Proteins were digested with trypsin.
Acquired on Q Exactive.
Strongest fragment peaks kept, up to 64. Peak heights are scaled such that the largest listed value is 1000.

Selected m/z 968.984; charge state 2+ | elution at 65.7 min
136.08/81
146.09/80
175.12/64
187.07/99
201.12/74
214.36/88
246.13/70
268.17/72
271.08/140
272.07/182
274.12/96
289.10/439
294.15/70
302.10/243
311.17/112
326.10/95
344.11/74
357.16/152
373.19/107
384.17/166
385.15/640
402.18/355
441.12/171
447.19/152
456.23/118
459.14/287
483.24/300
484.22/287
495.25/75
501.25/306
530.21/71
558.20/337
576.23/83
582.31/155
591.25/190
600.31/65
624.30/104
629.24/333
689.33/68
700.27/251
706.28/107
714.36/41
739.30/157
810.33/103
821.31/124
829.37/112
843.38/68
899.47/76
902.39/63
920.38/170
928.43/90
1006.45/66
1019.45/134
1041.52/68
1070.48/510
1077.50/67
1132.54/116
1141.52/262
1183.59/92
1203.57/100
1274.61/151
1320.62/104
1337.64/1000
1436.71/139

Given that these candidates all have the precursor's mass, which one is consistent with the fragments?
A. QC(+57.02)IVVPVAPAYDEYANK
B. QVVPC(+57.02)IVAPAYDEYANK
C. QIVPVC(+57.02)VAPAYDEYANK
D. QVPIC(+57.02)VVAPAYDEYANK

A fits best. Matches among the b and y ions: 11 for A, 5 for B, 5 for C and 5 for D.

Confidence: 90%
Matched peaks: y12 1337.64, b3-17 385.15, y9 1070.48, b2 289.10, b3 402.18, b4 501.25, b4-18 483.24, b4-17 484.22, y10 1141.52, b2-17 272.07, b3-18 384.17, b5-18 582.31, internal PAYD 447.19, b2-18 271.08, y13 1436.71, internal C(+57.02)IV 373.19, y12-17 1320.62, y5 624.30, internal C(+57.02)I 274.12, internal PAYDE 576.23, imm(Y) 136.08, y4 495.25, internal PVA 268.17, internal C(+57.02)I-28 246.13, b5 600.31, y7 902.39